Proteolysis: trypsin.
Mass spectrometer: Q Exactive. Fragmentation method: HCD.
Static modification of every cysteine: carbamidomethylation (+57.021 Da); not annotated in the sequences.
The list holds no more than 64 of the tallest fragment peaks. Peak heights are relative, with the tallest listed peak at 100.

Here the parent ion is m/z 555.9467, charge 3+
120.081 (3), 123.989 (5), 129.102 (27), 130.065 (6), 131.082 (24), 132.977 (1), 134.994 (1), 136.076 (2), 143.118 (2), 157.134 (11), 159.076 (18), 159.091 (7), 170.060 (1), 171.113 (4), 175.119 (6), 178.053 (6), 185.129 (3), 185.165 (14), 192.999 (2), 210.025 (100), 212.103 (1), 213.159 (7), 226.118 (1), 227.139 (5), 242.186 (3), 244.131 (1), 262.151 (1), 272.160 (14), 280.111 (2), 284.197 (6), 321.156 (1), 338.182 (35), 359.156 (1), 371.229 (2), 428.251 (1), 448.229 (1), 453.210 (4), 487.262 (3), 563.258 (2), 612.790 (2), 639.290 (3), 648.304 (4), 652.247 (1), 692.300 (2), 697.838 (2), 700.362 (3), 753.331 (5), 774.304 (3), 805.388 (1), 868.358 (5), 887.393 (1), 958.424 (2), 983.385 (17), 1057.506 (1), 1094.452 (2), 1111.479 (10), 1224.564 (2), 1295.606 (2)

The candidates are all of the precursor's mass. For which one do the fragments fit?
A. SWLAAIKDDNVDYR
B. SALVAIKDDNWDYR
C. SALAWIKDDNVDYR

Best fit: B

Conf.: secure
Fragment matches:
y2	338.18
a2	131.08
b2	159.08
y7	983.39
b3	272.16
internal-LV-28	185.17
internal-AL-28	157.13
y8	1111.48
internal-LV	213.16
imm W	159.09
internal-ALV	284.20
y1	175.12
y6	868.36
y5	753.33
internal-VA	171.11
y3	453.21
y10^2	648.30
internal-AL	185.13
internal-IK	242.19
y4	639.29
internal-VA-28	143.12
y9	1224.56
imm Y	136.08
y10	1295.61
y11^2	697.84
y8-17	1094.45
b4	371.23
y9^2	612.79
internal-AIKD	428.25
internal-KD	244.13
internal-KDD	359.16
y2-17	321.16